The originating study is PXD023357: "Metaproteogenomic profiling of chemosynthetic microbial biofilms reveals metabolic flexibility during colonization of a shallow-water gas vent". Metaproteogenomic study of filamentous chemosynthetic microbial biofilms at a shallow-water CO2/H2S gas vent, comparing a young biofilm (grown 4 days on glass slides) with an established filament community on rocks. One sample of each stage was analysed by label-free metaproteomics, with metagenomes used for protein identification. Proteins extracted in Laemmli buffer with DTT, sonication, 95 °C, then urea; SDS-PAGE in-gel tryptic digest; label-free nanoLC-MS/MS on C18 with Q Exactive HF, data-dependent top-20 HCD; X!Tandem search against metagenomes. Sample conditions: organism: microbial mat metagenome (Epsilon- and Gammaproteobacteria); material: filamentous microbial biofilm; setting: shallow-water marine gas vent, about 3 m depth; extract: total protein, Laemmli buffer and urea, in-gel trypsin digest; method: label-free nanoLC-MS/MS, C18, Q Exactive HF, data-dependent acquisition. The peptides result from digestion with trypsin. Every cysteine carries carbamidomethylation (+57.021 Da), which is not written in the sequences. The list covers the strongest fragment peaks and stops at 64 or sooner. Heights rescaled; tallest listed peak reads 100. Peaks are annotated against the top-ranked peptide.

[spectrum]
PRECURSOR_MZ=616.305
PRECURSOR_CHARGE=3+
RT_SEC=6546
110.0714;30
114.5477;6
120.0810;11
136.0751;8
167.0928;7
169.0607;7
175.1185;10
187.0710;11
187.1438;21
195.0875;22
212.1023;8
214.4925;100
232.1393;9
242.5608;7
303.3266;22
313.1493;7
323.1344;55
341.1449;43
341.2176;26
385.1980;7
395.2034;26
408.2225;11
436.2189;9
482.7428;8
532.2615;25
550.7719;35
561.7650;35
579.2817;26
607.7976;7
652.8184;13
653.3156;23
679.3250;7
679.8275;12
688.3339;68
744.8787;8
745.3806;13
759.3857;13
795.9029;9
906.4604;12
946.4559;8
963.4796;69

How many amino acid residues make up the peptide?
It contains 17 residues.

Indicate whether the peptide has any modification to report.
No.

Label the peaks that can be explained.
110.0714 -> immonium H, 120.0810 -> immonium F, 136.0751 -> immonium Y, 167.0928 -> int. GH-CO, 169.0607 -> b2-H2O, 175.1185 -> y1, 187.0710 -> b2, 195.0875 -> int. GH, 232.1393 -> y2, 341.1449 -> b4-H2O, 395.2034 -> y3, 532.2615 -> y4, 550.7719 -> y9++, 579.2817 -> y10++, 652.8184 -> y11++, 679.8275 -> y12-NH3++, 688.3339 -> y12++, 744.8787 -> y13++, 745.3806 -> y13++ 13C, 759.3857 -> y6, 906.4604 -> y7, 946.4559 -> y8-NH3, 963.4796 -> y8

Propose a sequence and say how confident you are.
EGATIAFGHGFNIHYGR, 99%

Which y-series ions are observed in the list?
y1, y2, y3, y4, y6, y7, y8, y9, y10, y11, y12 and y13.

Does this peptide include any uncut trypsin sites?
The peptide contains none.

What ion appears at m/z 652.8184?
Ion y11++ is the peak at m/z 652.8184: the last 11 residues (FGHGFNIHYGR), charge 2+.